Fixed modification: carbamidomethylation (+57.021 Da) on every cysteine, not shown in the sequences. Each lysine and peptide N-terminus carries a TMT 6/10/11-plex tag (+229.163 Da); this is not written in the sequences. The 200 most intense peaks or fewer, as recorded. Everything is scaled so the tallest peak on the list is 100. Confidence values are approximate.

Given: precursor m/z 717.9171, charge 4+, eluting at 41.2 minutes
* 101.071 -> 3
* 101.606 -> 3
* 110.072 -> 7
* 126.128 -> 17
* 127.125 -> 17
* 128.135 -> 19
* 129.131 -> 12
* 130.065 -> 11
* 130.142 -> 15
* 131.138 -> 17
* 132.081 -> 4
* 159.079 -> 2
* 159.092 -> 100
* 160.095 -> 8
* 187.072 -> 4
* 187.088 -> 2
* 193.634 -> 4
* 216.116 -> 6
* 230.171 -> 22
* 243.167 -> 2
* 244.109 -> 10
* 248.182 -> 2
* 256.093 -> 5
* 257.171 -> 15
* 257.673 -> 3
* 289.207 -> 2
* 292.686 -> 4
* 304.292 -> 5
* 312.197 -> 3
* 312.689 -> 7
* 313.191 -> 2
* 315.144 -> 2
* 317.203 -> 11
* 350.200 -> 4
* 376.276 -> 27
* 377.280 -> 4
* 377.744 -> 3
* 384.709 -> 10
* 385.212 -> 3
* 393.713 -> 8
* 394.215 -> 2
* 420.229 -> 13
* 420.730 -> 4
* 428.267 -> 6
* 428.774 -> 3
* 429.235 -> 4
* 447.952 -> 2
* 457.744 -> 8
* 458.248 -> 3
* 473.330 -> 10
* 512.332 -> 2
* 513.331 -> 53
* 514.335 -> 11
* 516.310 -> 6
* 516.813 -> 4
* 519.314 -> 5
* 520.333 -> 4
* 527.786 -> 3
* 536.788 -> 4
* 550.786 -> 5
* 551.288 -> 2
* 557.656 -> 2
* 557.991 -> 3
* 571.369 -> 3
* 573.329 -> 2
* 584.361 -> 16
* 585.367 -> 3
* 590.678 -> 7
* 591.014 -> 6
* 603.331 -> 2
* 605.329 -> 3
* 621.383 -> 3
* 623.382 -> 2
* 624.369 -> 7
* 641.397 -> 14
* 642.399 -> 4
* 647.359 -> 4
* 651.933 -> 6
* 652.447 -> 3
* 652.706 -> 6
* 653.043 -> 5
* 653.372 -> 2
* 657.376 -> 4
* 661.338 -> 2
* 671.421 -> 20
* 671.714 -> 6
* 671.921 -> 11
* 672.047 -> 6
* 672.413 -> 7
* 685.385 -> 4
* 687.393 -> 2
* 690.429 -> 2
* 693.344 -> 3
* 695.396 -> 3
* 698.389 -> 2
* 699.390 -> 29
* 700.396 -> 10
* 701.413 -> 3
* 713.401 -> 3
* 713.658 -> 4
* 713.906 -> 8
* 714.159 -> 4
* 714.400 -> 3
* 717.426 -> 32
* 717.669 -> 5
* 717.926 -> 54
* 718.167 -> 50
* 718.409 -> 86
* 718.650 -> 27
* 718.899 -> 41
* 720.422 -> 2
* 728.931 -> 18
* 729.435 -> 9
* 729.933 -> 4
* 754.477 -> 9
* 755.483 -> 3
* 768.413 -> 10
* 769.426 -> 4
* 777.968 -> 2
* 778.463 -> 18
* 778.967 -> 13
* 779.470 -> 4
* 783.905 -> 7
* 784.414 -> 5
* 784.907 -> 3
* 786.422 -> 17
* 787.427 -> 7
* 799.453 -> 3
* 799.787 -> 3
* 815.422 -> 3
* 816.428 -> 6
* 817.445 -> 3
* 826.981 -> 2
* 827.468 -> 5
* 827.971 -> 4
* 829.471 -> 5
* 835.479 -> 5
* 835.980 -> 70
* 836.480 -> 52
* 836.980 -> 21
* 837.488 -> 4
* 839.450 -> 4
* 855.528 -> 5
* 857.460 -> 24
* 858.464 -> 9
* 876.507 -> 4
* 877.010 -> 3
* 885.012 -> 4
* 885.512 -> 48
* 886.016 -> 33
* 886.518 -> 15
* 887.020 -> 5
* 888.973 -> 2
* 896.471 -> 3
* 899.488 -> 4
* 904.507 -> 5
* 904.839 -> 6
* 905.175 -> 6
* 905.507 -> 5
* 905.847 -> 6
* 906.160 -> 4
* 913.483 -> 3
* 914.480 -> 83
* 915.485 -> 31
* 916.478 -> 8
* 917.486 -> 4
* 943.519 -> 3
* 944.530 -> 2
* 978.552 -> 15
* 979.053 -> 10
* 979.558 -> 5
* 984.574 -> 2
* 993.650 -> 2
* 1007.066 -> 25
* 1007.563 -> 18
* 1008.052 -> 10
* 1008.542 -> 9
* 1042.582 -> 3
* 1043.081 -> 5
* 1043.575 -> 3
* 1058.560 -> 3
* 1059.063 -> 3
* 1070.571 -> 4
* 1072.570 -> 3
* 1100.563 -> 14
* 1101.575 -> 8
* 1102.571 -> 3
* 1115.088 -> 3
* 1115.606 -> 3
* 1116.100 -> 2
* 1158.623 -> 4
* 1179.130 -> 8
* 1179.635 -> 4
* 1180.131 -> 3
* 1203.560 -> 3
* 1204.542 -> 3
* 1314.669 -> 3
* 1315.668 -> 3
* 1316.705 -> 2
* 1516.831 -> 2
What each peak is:
- 126.128: reporter
- 127.125: reporter
- 128.135: reporter
- 129.131: reporter
- 130.142: reporter
- 131.138: reporter
- 230.171: intact tag
- 289.207: a1
- 317.203: b1
- 376.276: y1
- 377.280: y1+i
- 473.330: y2
- 516.310: b5²⁺
- 516.813: b5²⁺+i
- 573.329: b6²⁺
- 651.933: y7²⁺
- 713.658: parent-NH3⁴⁺
- 713.906: parent-NH3⁴⁺+i
- 714.159: parent-NH3⁴⁺+2i
- 783.905: b9²⁺
- 784.414: b9²⁺+i
- 799.453: b14³⁺
- 799.787: b14³⁺+i
- 888.973: b11²⁺
- 993.650: y4
Candidate peptides:
* SKELDNFCNPIVYKPK (confidence 30%)
Observed mass: 2867.639 Da

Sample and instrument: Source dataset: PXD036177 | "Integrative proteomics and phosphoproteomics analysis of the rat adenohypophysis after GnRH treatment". Source organism: Rattus norvegicus. Experimental condition: material: adenohypophysis; multiplexed conditions: negative control and GnRH (gonadorelin) treated. Proteins were proteolysed with trypsin. Fragment spectra were generated by HCD and measured on Q Exactive HF.